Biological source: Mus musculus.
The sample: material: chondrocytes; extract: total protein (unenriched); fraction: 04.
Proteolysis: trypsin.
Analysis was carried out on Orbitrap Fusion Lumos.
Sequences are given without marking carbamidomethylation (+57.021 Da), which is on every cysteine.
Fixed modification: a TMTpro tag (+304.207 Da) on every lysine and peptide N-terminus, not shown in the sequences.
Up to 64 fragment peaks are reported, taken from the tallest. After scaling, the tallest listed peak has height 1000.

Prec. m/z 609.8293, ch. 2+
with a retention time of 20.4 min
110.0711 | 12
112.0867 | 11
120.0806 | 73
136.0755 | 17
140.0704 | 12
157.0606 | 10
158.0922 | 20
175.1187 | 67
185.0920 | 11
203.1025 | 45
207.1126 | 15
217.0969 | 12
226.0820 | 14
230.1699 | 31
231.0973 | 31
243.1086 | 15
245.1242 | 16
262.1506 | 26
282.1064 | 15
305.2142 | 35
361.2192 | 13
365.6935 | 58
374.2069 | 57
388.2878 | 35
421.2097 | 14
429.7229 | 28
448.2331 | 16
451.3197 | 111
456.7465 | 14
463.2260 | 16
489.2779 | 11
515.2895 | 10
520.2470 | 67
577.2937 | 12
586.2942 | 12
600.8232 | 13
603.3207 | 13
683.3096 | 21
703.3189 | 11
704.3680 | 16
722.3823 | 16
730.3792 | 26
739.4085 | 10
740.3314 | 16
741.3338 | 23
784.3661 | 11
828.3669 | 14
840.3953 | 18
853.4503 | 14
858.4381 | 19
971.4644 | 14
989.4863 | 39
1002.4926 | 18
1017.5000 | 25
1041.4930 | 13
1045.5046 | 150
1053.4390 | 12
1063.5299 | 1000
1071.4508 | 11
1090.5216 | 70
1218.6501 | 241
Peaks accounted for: {"175.1187": "y1 +R", "262.1506": "y2 +S", "361.2192": "y3 +V", "489.2779": "y4 +Q", "603.3207": "y5 +N", "704.3680": "y6 +T", "515.2895": "b2 +GH(+15.99)", "730.3792": "b4 +TN", "365.6935": "b4++", "858.4381": "b5 +Q", "429.7229": "b5++", "158.0922": "y1-NH3", "245.1242": "y2-NH3", "586.2942": "y5-NH3", "840.3953": "y7-NH3", "421.2097": "b5-NH3++", "600.8232": "p-H2O++", "1218.6501": "p", "110.0711": "immonium H", "112.0867": "immonium R-NH3", "305.2142": "cleaved tag"}
Candidates, best first:
* GH(+15.99)TNQVSR, tentative